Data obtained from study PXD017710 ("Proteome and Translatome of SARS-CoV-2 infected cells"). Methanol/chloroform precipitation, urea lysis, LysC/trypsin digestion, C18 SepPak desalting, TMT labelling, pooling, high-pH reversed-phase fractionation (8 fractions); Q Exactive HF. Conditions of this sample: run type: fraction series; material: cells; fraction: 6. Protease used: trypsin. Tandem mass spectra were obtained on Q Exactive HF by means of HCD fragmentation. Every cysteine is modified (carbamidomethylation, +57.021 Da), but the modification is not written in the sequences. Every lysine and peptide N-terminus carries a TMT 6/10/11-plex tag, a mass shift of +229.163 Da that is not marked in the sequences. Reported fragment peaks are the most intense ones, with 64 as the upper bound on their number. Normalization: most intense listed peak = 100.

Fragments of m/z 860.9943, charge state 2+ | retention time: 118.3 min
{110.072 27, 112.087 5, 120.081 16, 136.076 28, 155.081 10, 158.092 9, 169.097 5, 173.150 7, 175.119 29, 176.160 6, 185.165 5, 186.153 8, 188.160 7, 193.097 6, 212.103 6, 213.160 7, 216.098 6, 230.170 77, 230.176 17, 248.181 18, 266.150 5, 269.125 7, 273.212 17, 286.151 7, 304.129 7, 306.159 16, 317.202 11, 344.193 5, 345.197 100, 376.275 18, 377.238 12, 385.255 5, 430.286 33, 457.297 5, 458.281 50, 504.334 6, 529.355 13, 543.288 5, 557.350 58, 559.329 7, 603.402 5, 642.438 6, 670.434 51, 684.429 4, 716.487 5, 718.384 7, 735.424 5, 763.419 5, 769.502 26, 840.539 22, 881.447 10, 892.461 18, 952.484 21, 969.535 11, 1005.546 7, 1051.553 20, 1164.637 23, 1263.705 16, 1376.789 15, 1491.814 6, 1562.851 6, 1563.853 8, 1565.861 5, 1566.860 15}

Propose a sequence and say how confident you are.
DIVLVAYSALGSQR
How sure: confident
Alternatives: none

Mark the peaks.
112.087 (immonium R-NH3), 136.076 (immonium Y), 158.092 (y1-NH3), 175.119 (y1), 185.165 (int IV-CO), 213.160 (int IV), 216.098 (int SQ), 230.170 (cleaved tag), 286.151 (y2-NH3), 317.202 (a1), 345.197 (b1), 430.286 (a2), 458.281 (b2), 529.355 (a3), 543.288 (y5-NH3), 557.350 (b3), 642.438 (a4), 670.434 (b4), 718.384 (y7), 769.502 (b5), 840.539 (b6), 881.447 (y8), 952.484 (y9), 1051.553 (y10), 1164.637 (y11), 1263.705 (y12), 1376.789 (y13)